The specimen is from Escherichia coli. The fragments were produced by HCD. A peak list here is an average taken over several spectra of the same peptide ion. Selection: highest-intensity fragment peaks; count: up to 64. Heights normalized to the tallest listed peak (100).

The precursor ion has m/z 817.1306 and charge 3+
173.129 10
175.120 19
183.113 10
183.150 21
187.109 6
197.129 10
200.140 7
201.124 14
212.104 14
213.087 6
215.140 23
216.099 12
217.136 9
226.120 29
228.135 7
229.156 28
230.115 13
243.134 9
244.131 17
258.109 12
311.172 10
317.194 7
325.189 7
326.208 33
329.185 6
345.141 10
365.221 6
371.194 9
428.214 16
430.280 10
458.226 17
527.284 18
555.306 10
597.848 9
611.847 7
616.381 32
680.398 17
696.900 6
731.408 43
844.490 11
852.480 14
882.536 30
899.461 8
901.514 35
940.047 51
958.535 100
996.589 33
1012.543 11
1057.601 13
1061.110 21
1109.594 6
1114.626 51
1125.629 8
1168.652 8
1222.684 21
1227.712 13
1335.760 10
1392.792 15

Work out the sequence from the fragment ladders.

Taking the precursor at m/z 817.1306 with its charge of 3+, we get a neutral mass of 2448.370 Da.

We read the y series from the C-terminus, starting from water plus a proton (19.018):
y1 175.120: +156.102 = R
y3 317.194: +142.074 = a mass that would fit A + A
y4 430.280: +113.086 = L/I
y6 616.381: +186.101 = possibly S + V
y7 731.408: +115.027 = D
y8 844.490: +113.082 = L/I
y9 901.514: +57.024 = G
y10 958.535: +57.021 = G
y11 1057.601: +99.066 = V
y12 1114.626: +57.025 = G
y13 1227.712: +113.086 = L/I
Mass difference, last y ion to MH+: 1221.67 = unidentified residues

From a start of one proton (1.007), the b ions read from the N-terminal end:
b2 201.124: +200.117 = possibly L/I + S, or T + V
b3 329.185: +128.061 = Q
b4 458.226: +129.041 = E
b? 899.461: +441.235 = unidentified residues
b? 1012.543: +113.082 = L/I
b? 1109.594: +97.051 = P
b? 1222.684: +113.090 = L/I
b? 1335.760: +113.076 = L/I
b? 1392.792: +57.032 = G

That gives (200.117 Da)QE(441.235 Da)LPLLGVGGLD(186.101 Da)L(142.074 Da)R; these steps do not settle the rest. Each L may be isoleucine.

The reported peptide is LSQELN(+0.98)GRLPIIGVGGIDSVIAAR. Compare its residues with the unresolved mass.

- LS: calculated 200.116, observed 200.117
- LN(+0.98)GR: calculated 441.234, observed 441.235
- SV: calculated 186.100, observed 186.101
- AA: calculated 142.074, observed 142.074
The whole peptide comes to 2448.370 Da, against 2448.370 measured.

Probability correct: 0.99
Peak assignments: 173.129 a2+, 175.120 y1+, 183.113 b2-H2O+, 187.109 internal-SV, 201.124 b2+, 215.140 internal-EL-CO, 216.099 internal-SQ, 228.135 internal-GGI, 230.115 internal-QE-CO, 243.134 internal-EL, 258.109 internal-QE, 311.172 b3-H2O+, 317.194 y3+, 329.185 b3+, 345.141 internal-SQE, 371.194 internal-QEL, 430.280 y4+, 458.226 b4+, 555.306 b10++, 611.847 b11++, 616.381 y6+, 696.900 b13++, 731.408 y7+, 844.490 y8+, 882.536 y18++, 899.461 b8+, 901.514 y9+, 940.047 y19++, 958.535 y10+, 996.589 y20++, 1012.543 b9+, 1057.601 y11+, 1061.110 y21++, 1109.594 b10+, 1114.626 y12+, 1168.652 y23++, 1222.684 b11+, 1227.712 y13+, 1335.760 b12+, 1392.792 b13+